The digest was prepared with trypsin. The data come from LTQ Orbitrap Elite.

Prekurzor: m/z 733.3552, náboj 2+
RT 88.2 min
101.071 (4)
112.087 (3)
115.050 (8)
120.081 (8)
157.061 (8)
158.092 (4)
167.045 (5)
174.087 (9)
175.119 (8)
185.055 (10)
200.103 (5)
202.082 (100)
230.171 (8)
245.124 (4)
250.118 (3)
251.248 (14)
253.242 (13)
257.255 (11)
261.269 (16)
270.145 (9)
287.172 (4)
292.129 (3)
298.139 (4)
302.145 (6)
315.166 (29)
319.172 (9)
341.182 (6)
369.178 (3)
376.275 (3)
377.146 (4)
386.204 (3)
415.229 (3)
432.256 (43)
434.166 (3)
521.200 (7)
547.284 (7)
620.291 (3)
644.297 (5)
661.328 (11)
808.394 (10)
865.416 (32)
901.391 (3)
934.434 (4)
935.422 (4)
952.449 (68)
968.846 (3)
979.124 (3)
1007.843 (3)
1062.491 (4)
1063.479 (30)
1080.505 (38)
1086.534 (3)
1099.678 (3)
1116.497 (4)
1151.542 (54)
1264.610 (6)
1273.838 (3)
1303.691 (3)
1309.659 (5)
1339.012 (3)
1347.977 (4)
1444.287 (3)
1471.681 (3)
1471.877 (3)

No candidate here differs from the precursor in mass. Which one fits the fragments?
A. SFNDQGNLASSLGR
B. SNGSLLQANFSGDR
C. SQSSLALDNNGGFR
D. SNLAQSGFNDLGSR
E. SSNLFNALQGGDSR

D fits best.

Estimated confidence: secure
Fragment assignments: {"175.12": "y1", "319.17": "y3", "432.26": "y4", "547.28": "y5", "661.33": "y6", "808.39": "y7", "865.42": "y8", "952.45": "y9", "1080.51": "y10", "1151.54": "y11", "202.08": "b2", "315.17": "b3", "386.20": "b4", "158.09": "y1-NH3", "245.12": "y2-NH3", "302.15": "y3-NH3", "415.23": "y4-NH3", "644.30": "y6-NH3", "934.43": "y9-H2O", "935.42": "y9-NH3", "1062.49": "y10-H2O", "1063.48": "y10-NH3", "185.06": "b2-NH3", "298.14": "b3-NH3", "369.18": "b4-NH3", "174.09": "a2", "287.17": "a3", "200.10": "internal AQ", "292.13": "internal SGF", "377.15": "internal FND", "434.17": "internal GFND", "101.07": "Q immonium", "112.09": "R-NH3 immonium", "120.08": "F immonium"}